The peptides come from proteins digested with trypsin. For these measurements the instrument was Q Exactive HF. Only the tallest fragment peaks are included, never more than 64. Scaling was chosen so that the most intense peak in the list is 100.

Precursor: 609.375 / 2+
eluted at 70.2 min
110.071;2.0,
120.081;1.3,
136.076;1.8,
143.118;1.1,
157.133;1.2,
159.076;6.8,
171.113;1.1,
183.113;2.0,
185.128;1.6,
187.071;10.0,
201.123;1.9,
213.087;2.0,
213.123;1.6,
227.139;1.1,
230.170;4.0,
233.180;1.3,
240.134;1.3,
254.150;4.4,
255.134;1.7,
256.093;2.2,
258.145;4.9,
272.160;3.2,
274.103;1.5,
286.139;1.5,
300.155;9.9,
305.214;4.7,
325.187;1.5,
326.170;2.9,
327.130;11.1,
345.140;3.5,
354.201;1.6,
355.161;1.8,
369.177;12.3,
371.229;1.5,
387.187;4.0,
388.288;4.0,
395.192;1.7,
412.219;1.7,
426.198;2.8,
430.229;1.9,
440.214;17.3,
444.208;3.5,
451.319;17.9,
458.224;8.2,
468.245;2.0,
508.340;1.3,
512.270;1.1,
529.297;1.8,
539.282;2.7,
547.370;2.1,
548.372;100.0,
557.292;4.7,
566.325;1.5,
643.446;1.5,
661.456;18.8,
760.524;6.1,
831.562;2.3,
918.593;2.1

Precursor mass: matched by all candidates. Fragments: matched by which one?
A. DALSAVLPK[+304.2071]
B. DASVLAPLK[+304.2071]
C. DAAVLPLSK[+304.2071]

Choice A (DALSAVLPK[+304.2071]). Matched b and y fragment ions: 11 for A, 5 for B and 2 for C.

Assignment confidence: confident
Fragment annotation: {"548.372": "y_2", "661.456": "y_3", "451.319": "y_1", "440.214": "b_5-H2O", "369.177": "b_4-H2O", "187.071": "b_2", "300.155": "b_3", "458.224": "b_5", "159.076": "a_2", "760.524": "y_4", "258.145": "int. SAV", "557.292": "b_6", "305.214": "intact tag", "387.187": "b_4", "272.160": "a_3", "539.282": "b_6-H2O", "831.562": "y_5", "918.593": "y_6", "183.113": "int. LS-H2O", "201.123": "int. LS", "430.229": "a_5", "529.297": "a_6", "185.128": "int. AL", "643.446": "y_3-H2O", "371.229": "int. LSAV", "240.134": "int. SAV-H2O", "157.133": "int. AL-CO", "171.113": "int. AV", "143.118": "int. AV-CO"}